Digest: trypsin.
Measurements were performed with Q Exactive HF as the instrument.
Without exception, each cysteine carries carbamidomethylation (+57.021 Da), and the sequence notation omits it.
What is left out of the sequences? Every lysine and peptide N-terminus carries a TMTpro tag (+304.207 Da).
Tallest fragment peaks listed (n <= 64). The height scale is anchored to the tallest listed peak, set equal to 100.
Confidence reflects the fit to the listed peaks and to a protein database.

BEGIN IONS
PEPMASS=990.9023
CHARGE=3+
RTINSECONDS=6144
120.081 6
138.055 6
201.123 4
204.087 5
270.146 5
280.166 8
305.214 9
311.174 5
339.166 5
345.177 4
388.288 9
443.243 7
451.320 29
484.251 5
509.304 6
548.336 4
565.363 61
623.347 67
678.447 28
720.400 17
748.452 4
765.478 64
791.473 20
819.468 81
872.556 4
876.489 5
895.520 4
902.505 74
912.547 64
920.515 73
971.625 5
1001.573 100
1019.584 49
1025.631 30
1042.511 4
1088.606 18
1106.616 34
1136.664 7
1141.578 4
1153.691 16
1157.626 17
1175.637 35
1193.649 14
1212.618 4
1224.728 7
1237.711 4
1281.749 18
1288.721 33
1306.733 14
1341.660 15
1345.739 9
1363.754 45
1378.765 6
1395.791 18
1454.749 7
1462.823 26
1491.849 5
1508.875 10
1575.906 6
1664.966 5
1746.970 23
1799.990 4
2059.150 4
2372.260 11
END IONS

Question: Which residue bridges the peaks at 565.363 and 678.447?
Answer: The residue matching the gap of 113.084 is leucine or isoleucine (L/I), residue mass 113.084.

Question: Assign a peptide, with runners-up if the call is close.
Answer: {"GFNPVTVSSLGVLNGAQLFSLNK": "almost certain, 99%"}

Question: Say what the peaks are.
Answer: [(120.081, "imm(F)"), (201.123, "int. VT"), (305.214, "cleaved tag"), (311.174, "int. NPV"), (345.177, "int. SSLG"), (451.320, "y1"), (509.304, "b2"), (548.336, "y2-17"), (565.363, "y2"), (623.347, "b3"), (678.447, "y3"), (720.400, "b4"), (748.452, "y4-17"), (765.478, "y4"), (791.473, "a5"), (819.468, "b5"), (895.520, "y5-17"), (902.505, "b6-18"), (912.547, "y5"), (920.515, "b6"), (1001.573, "b7-18"), (1019.584, "b7"), (1025.631, "y6"), (1088.606, "b8-18"), (1106.616, "b8"), (1136.664, "y7-17"), (1153.691, "y7"), (1175.637, "b9-18"), (1193.649, "b9"), (1224.728, "y8"), (1281.749, "y9"), (1288.721, "b10-18"), (1306.733, "b10"), (1345.739, "b11-18"), (1363.754, "b11"), (1378.765, "y10-17"), (1395.791, "y10"), (1462.823, "b12"), (1491.849, "y11-17"), (1508.875, "y11"), (1575.906, "b13"), (1664.966, "y13"), (1746.970, "b15"), (1799.990, "b16-18"), (2059.150, "b18")]

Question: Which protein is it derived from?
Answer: Epidermal growth factor receptor kinase substrate 8 (Eps8, F1M3L7), residues 738 to 760 (not unique: other genes encoding it, 1).

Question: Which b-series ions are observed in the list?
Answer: b2, b3, b4, b5, b6, b7, b8, b9, b10, b11, b12, b13, b15 and b18.

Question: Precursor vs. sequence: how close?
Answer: Calculated m/z 990.9018 implies an error of +0.5 ppm.

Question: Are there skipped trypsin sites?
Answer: Missed sites: 0.